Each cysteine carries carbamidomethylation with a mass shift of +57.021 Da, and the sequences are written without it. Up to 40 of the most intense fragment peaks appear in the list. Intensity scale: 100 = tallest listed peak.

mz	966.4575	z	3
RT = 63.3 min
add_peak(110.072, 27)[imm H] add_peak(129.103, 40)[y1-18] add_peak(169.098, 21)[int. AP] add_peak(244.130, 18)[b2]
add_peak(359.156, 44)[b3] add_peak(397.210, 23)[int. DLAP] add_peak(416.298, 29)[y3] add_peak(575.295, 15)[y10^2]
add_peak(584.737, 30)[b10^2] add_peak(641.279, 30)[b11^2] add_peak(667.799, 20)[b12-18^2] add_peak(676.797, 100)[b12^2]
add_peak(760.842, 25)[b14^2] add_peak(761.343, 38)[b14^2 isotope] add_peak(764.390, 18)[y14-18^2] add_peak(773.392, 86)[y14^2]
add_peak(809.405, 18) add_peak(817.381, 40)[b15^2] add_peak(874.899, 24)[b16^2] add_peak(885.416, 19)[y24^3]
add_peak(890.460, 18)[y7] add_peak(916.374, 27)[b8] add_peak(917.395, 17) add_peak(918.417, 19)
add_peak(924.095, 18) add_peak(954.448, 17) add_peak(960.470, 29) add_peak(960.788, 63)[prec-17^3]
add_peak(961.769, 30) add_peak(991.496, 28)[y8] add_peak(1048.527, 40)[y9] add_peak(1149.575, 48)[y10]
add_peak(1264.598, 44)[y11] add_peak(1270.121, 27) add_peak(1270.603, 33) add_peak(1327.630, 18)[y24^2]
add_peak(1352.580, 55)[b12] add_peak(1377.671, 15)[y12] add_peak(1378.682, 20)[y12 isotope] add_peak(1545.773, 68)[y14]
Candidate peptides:
#1 KDN(deam)GEFSHHDLAPALDTGTTEEDRLK: 0.99
PTMs: deamidation on N3; Molecular formula: C122H189N35O47; Cleavages seen: 13 of 25; From protein: Nuclear pore complex protein Nup107 (NUP107, P57740); Taxon: Homo sapiens; Observed mass: 2896.351 Da; Order taken from the database: K1-D2, G4-H8, H9-D10, P13-A14, T20-D23, R24-K26

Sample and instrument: Organism(s): Homo sapiens. Experimental condition: method: Q Exactive, LC-MS/MS. Protease: trypsin. Fragmentation | HCD.